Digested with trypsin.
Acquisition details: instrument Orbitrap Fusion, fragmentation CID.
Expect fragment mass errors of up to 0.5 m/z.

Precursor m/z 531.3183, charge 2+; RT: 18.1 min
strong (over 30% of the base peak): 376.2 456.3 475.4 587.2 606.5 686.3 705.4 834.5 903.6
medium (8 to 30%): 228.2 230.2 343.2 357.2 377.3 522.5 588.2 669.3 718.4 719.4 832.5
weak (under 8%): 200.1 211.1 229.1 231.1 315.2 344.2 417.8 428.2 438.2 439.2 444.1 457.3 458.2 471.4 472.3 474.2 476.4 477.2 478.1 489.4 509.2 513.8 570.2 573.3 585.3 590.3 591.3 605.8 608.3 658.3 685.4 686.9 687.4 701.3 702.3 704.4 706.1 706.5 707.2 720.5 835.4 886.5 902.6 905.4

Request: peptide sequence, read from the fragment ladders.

Taking the precursor at m/z 531.3183 with its charge of 2+, we get a neutral mass of 1060.622 Da.

In the y series, reading runs from the C-terminus and begins at water plus a proton (19.018):
y1 376.2: +357.2 = K(+229.16)
y2 475.4: +99.2 = V
y3 606.5: +131.1 = M
y4 705.4: +98.9 = V
y5 834.5: +129.1 = E
Delta (MH+ - last y): 227.1 = a gap, perhaps A + R, or L/I + N, or Q + V

The b-ion series, read from the N-terminus, with a start of 1.007 (one proton):
b2 228.2: +227.2 = a gap, perhaps A + R, or L/I + N, or Q + V
b3 357.2: +129.0 = E
b4 456.3: +99.1 = V
b5 587.2: +130.9 = M
b6 686.3: +99.1 = V
Last b -> MH+ - H2O (whole peptide): 357.3 = K(+229.16)

Reading, N- to C-terminus: <gap 227.2>EVMVK[+229.1629] (unresolved stretches are given as masses).

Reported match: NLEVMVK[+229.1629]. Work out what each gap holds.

The gap of 227.2 is NL, calculated 227.127.
Total: 1060.615 Da calculated, 1060.622 Da from the precursor.

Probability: 0.99
Peaks accounted for: 376.2 y1 +K[+229.1629], 475.4 y2 +V, 606.5 y3 +M, 705.4 y4 +V, 834.5 y5 +E, 417.8 y5²⁺, 228.2 b2 +NL, 357.2 b3 +E, 456.3 b4 +V, 587.2 b5 +M, 686.3 b6 +V, 211.1 b2-NH3, 438.2 b4-H2O, 439.2 b4-NH3, 570.2 b5-NH3, 669.3 b6-NH3, 200.1 a2, 428.2 a4, 658.3 a6, 522.5 precursor-H2O²⁺, 377.3 y1 13C, 476.4 y2 13C, 588.2 b5 13C, 835.4 y5 13C